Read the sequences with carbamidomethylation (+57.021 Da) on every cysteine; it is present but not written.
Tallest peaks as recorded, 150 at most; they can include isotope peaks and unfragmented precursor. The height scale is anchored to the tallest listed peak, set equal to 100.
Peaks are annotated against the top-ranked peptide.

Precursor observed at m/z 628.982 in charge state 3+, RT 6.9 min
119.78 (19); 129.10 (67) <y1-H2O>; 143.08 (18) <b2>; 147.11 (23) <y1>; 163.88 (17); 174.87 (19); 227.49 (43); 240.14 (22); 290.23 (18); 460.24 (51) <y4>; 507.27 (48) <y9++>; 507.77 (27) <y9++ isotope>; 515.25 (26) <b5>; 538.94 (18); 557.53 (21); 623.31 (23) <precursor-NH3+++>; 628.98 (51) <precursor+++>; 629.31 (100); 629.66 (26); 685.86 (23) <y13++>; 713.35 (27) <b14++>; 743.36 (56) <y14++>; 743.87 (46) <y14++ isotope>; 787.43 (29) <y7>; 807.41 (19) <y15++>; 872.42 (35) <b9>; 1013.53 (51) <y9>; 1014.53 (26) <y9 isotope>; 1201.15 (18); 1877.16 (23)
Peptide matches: {"AAEKDGGDKPEAQKPSEK": 0.90}
Calculated monoisotopic mass: 1883.9225 Da
Explained intensity: 65%
Bonds covered: 8 of 17
Organism: Bos taurus
Neutral mass: 1883.924 Da

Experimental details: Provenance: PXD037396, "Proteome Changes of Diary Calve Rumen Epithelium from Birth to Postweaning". The origin of the sample is Bos taurus. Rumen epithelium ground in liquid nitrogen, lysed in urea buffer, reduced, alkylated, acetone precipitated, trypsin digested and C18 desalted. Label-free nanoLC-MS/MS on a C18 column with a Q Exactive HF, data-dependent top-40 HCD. The sample: strain: Holstein; material: rumen epithelium. Enzyme: trypsin. Precursors were fragmented using HCD; instrument: Q Exactive HF.